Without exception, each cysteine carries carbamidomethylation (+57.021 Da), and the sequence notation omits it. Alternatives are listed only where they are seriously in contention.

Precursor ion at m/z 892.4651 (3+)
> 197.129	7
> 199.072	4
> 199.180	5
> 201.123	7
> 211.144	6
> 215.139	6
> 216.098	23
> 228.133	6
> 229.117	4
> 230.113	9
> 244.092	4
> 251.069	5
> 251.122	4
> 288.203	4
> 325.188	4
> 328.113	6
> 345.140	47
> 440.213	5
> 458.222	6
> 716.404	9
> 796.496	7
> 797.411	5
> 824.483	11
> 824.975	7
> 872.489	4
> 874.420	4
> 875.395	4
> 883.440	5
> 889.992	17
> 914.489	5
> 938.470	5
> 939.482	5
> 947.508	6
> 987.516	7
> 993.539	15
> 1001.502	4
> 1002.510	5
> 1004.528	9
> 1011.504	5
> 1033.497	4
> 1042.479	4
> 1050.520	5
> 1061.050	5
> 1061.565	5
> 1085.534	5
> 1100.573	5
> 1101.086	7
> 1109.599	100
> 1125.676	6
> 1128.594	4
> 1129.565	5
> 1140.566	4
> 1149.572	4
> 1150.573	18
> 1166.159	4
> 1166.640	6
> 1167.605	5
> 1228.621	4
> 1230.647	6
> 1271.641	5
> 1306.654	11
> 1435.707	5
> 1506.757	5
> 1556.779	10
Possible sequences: {"TNEIPLNDMPSMRPAVLPLPSINR": "90%"}
Modified residues: none; Molecular formula: C116H195N33O35S2; Monoisotopic mass: 2674.3935 Da; Intensity explained: 54%; Backbone bonds with an ion: 8 of 23; Source protein: Uncharacterized protein (pdam_00011478, A0A3M6TUQ3); Protein positions: 6057-6080; Measured neutral mass: 2674.373 Da; Order not shown by the fragments: T1-N2, P10-R24
Identified fragments: 199.072 = b2-NH3, 201.123 = int SI, 211.144 = int IP, 216.098 = b2, 228.133 = int LN, 244.092 = int NE, 325.188 = int PLN, 328.113 = b3-NH3, 345.140 = b3, 440.213 = b4-H2O, 458.222 = b4, 824.483 = y15(2+), 889.992 = y16(2+), 947.508 = y17(2+), 1004.528 = y18(2+), 1061.050 = y19(2+), 1100.573 = y20-H2O(2+), 1101.086 = y20-NH3(2+), 1109.599 = y20(2+), 1128.594 = b21-H2O(2+), 1166.159 = y21(2+), 1230.647 = y22(2+)

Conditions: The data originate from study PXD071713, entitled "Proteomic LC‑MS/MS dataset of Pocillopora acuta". Organism(s): Pocillopora acuta. Sample details: material: whole larvae (pool of 10); time: stage 4 settler. Proteins were digested with trypsin. Data were collected with HCD fragmentation on Q Exactive HF.